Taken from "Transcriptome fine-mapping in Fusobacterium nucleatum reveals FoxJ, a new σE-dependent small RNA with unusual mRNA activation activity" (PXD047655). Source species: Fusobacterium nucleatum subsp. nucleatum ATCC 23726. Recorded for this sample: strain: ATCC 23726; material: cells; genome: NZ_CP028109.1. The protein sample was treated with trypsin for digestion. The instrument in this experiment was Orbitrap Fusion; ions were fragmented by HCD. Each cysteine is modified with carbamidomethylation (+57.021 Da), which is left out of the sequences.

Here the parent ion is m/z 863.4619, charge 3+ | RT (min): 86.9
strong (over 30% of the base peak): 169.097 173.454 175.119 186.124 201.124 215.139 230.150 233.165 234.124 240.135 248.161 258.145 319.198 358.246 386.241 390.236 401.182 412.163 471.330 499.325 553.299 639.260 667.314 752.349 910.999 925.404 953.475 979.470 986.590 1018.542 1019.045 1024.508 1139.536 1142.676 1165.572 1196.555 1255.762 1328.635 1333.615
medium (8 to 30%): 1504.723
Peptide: KGSIITLSSVVGLHGN(+0.98)AGQTNYAATK
Certainty: 98%
Alternatives: none found
Molecular formula: C112H186N32O38
Explained intensity: 71%
Bonds covered: 15 of 25
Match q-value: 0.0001
From protein: 3-oxoacyl-[acyl-carrier-protein] reductase (fabG, D5RE93)
Residues: 130-155
Organism: Fusobacterium nucleatum
Observed mass: 2587.364 Da
Annotation: 169.097 (b2-NH3); 186.124 (b2); 201.124 (int(SI)); 215.139 (int(IT)); 230.150 (y2-H2O); 240.135 (int(GSI-H2O)); 248.161 (y2); 258.145 (int(GSI)); 319.198 (y3); 358.246 (a4); 386.241 (b4); 390.236 (y4); 471.330 (a5); 499.325 (b5); 553.299 (y5); 667.314 (y13²⁺); 910.999 (b19²⁺); 953.475 (y9); 986.590 (b10); 1018.542 (b21²⁺); 1019.045 (b21²⁺+i); 1024.508 (y10); 1139.536 (y11); 1142.676 (b12); 1196.555 (y12); 1255.762 (b13); 1333.615 (y13)